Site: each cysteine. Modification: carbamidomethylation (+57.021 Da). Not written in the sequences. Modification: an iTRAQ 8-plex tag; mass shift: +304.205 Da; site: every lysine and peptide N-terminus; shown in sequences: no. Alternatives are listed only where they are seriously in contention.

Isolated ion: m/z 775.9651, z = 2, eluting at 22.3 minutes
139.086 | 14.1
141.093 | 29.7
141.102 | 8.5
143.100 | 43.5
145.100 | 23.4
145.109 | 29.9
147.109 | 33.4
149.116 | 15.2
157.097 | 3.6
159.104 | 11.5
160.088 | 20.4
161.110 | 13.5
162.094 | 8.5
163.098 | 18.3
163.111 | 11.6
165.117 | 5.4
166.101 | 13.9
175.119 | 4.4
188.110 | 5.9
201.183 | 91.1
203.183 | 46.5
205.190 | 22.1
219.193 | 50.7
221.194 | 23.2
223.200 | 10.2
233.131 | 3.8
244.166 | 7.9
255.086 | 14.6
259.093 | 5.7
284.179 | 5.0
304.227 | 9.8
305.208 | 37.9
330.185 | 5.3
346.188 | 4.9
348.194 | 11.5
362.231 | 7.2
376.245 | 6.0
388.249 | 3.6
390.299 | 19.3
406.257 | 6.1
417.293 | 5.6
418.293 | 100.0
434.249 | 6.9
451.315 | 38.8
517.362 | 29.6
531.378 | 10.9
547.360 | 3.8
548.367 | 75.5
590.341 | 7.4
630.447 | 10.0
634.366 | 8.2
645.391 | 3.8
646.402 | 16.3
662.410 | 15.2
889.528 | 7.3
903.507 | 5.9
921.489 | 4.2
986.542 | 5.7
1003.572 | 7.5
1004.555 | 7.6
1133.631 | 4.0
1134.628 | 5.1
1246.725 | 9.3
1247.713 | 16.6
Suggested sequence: IVLGSN(+0.98)NPK
Reliability: very likely, 95%
Other candidates: none close
Precursor error: -8.6 ppm; Explained intensity: 33%; Cleavages seen: 6 of 8; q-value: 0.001
Annotation: 451.315 (y1), 548.367 (y2), 662.410 (y3), 921.489 (y6), 1133.631 (y8), 418.293 (b1), 517.362 (b2), 630.447 (b3), 889.528 (b6), 1003.572 (b7), 645.391 (y3-NH3), 986.542 (b7-NH3), 390.299 (a1), 305.208 (whole tag), 1134.628 (y8 isotope)

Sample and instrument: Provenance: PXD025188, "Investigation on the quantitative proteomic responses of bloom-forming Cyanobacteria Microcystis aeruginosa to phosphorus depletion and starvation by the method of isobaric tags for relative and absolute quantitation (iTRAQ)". The specimen is from Microcystis aeruginosa. Cells ground in liquid nitrogen, TCA/acetone precipitation, SDT lysis, FASP trypsin digestion, 8-plex iTRAQ labelling, pooled, SCX fractionation into 15 fractions, C18 nanoLC-MS/MS (60 min) on Q Exactive, positive mode, top-10 HCD. Conditions of this sample: strain: FACHB-905; material: cells; medium: BG-11 with varied phosphorus; time: 7 days; mixed conditions: phosphorus 5.4 mg/L (2 replicates), 0.054 mg/L (3 replicates), 0 mg/L (3 replicates); fraction: SCX fraction 6. Cleavage enzyme: trypsin. Fragment spectra were generated by HCD and measured on Q Exactive HF.